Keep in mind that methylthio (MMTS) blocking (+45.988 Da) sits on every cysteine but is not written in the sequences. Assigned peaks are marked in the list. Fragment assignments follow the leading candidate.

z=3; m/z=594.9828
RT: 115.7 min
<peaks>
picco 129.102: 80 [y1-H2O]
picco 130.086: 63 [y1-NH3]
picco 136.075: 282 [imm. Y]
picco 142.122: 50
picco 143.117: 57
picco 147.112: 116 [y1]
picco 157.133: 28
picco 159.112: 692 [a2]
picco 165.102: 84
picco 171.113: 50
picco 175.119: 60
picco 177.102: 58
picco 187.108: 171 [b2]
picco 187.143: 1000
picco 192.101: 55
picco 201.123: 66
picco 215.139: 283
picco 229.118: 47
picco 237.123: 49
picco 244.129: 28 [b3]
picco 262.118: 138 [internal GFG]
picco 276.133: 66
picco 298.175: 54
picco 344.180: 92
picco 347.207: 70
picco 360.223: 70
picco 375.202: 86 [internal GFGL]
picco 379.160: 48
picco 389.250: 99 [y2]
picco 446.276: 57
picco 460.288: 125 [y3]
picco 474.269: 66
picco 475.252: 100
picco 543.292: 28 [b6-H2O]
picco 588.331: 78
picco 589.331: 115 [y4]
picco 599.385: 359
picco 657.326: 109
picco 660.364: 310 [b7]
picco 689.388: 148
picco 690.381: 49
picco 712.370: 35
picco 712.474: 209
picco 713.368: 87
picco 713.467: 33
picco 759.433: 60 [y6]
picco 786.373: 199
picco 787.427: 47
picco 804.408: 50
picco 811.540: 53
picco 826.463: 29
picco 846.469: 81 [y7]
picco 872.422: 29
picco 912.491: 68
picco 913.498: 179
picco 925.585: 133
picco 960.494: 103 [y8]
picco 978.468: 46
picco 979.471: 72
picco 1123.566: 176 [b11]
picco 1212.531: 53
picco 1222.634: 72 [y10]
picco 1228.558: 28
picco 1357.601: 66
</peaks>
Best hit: SVGFGLVYNSVAEAK[+114.0429]K
Est. probability: 0.90
Runners-up: n/a
Modifications: a diglycine remnant of ubiquitin on K15; Formula: C80H127N21O25; Calculated mass: 1781.9312 Da; From protein: Small ribosomal subunit protein eS24A (RPS24A, P0CX31); Location: 69-84; Neutral mass: 1781.927 Da; Order taken from the database: S1-V2, F4-L6

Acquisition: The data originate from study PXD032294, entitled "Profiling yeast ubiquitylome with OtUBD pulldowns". organism=Saccharomyces cerevisiae. Digestion: trypsin. MS used: Q Exactive.